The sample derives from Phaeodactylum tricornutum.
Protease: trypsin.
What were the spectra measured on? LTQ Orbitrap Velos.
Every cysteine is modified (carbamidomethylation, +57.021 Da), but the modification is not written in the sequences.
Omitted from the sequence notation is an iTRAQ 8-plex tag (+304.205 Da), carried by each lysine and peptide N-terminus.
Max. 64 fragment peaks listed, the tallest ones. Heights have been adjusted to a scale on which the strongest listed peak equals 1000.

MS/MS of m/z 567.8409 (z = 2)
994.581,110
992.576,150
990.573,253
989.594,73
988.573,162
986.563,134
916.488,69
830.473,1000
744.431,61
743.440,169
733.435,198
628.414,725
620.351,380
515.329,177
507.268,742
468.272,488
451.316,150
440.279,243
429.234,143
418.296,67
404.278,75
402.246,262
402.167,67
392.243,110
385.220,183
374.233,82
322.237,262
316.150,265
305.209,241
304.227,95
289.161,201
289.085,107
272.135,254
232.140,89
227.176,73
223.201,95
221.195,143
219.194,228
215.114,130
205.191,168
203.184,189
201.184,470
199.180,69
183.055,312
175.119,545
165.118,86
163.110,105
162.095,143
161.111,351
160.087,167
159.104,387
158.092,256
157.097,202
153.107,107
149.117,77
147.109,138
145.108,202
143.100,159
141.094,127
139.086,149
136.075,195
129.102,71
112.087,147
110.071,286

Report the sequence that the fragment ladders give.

Since the precursor at m/z 567.8409 has charge 2+, its neutral mass is 1133.667 Da.

y fragments, read from the C-terminus, starting with one water and one proton (19.018):
y1 175.119: +156.101 = R
y2 232.140: +57.021 = G
y3 289.161: +57.021 = G
y4 402.246: +113.085 = L/I
y5 515.329: +113.083 = L/I
y6 628.414: +113.085 = L/I
y7 743.440: +115.026 = D
From the end of the y ladder to the whole peptide (MH+): 391.23 = S with the terminal +304.21

b fragments, read from the N-terminus, starting with one proton (1.007):
b1 392.243: +391.236 = S with the terminal +304.21
b2 507.268: +115.025 = D
b3 620.351: +113.083 = L/I
b4 733.435: +113.084 = L/I

For the matched peptide, SDIILGGR, the calculated mass is 1133.671 Da. Telling L from I takes more than these masses.

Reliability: 99%
Peaks accounted for:
ion	m/z
y1	175.119
y2	232.140
y3	289.161
y4	402.246
y5	515.329
y6	628.414
y7	743.440
b1	392.243
b2	507.268
b3	620.351
b4	733.435
y1-NH3	158.092
y2-NH3	215.114
y3-NH3	272.135
y4-NH3	385.220
imm(R-NH3)	112.087